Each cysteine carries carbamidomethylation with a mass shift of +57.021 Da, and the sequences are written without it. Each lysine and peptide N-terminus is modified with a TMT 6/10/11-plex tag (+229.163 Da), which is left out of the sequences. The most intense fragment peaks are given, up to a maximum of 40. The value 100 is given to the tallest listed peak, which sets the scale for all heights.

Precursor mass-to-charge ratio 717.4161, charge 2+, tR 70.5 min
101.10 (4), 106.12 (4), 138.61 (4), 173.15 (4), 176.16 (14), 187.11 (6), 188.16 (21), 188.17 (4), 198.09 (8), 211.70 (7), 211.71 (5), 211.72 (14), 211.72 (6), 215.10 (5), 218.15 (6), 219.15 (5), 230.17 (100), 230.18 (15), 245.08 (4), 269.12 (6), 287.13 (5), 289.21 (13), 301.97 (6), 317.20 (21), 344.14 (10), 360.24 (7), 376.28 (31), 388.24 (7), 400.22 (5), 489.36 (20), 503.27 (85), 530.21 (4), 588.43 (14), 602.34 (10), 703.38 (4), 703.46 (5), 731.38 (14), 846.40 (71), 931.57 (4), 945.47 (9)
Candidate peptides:
  SADVEDVIK, 0.99
Modified residues: only the fixed ones; Molecular formula: C57[13C]8H110N12[15N]2O21; Matched intensity: 75%; Order taken from the database: none
Ions assigned:
mz,ion
376.28,y(1)+
489.36,y(2)+
588.43,y(3)+
703.46,y(4)+
931.57,y(6)+
317.20,b(1)+
388.24,b(2)+
503.27,b(3)+
602.34,b(4)+
731.38,b(5)+
846.40,b(6)+
945.47,b(7)+
289.21,a(1)+
360.24,a(2)+
703.38,a(5)+
187.11,int DV-CO
215.10,int DV
245.08,int ED
344.14,int DVE
230.17,whole tag

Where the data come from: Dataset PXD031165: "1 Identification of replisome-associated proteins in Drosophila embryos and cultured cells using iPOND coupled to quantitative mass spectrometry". The sample was obtained from Drosophila melanogaster. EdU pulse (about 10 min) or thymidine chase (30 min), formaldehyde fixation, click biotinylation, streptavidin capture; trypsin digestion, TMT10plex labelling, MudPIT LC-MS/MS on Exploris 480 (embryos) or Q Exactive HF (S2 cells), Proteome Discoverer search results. The sample: material: whole embryos; time: 3-5 h after egg laying (post-MZT); extract: iPOND streptavidin pull-down of EdU-labelled nascent chromatin; multiplexed conditions: EdU pulse and thymidine chase replicates. Cleavage enzyme: trypsin. The method of fragmentation was HCD.